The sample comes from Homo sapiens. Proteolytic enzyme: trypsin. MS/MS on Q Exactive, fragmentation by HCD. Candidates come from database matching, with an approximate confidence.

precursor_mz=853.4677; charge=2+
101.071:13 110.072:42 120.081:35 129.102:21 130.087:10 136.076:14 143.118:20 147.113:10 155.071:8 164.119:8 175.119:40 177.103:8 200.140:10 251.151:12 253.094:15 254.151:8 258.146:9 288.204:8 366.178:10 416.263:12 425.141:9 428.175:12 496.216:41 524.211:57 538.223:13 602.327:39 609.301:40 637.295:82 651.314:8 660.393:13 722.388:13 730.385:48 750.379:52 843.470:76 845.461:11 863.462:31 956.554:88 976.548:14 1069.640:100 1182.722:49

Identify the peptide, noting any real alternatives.
VGDDHLLLLQGEQLR
Assignment confidence: 99%

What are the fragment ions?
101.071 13 imm. Q
110.072 42 imm. H
120.081 35 none
129.102 21 a2
130.087 10 none
136.076 14 none
143.118 20 none
147.113 10 none
155.071 8 none
164.119 8 none
175.119 40 y1
177.103 8 none
200.140 10 none
251.151 12 HL internal
253.094 15 DH internal
254.151 8 none
258.146 9 none
288.204 8 y2
366.178 10 DHL internal
416.263 12 y3
425.141 9 GDDH internal
428.175 12 none
496.216 41 a5
524.211 57 b5
538.223 13 none
602.327 39 y5
609.301 40 a6
637.295 82 b6
651.314 8 none
660.393 13 y11^2+
722.388 13 a7
730.385 48 y6
750.379 52 b7
843.470 76 y7
845.461 11 b8-18
863.462 31 b8
956.554 88 y8
976.548 14 b9
1069.640 100 y9
1182.722 49 y10

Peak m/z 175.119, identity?
Peak m/z 175.119 -> y1: the last residue (R), charge 1+.

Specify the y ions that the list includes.
y1, y2, y3, y5, y6, y7, y8, y9, y10 and y11.

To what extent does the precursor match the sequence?
Error +2.9 ppm vs. calculated m/z 853.4652.